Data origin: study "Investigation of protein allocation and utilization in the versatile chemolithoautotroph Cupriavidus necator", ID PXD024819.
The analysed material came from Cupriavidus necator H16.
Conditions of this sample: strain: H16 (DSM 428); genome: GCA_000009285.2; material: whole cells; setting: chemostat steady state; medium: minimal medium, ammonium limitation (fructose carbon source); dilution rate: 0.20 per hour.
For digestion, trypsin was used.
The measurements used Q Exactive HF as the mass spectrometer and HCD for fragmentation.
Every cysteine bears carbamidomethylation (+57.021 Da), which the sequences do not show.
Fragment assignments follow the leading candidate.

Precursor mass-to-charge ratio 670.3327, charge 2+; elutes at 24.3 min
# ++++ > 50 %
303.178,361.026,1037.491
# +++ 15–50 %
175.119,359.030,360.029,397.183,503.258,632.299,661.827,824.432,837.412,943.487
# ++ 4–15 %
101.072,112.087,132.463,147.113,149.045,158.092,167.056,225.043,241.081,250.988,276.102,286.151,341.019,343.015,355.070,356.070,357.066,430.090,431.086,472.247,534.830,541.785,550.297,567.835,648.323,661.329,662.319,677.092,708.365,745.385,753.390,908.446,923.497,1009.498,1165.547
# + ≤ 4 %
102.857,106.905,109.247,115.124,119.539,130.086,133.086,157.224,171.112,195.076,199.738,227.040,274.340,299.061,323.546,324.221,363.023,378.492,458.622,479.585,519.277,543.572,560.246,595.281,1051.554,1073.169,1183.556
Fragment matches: {"101.072": "Q immonium", "112.087": "R-NH3 immonium", "158.092": "y1-NH3", "175.119": "y1", "241.081": "b2", "286.151": "y2-NH3", "303.178": "y2", "397.183": "b3", "472.247": "y8^2", "503.258": "y4", "541.785": "y9-NH3^2", "550.297": "y9^2", "595.281": "b5", "632.299": "y5", "661.329": "precursor-H2O^2", "661.827": "precursor-NH3^2", "708.365": "b6", "745.385": "y6", "837.412": "b7", "908.446": "b8", "943.487": "y8", "1009.498": "a9", "1037.491": "b9", "1165.547": "b10"}
Best candidate: (-17.03)-QERPTLEAEQR [99%]
Chemical formula: C55H90N18O21; Precursor error: -1.5 ppm; Intensity explained: 57%; Cleavages seen: 8 of 10; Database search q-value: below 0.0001; Source protein: DUF3460 family protein (H16_A2957, Q0K7I8); Location: 17-27; Measured neutral mass: 1338.651 Da; Stretches of unproven order: Q1-E2, P4-T5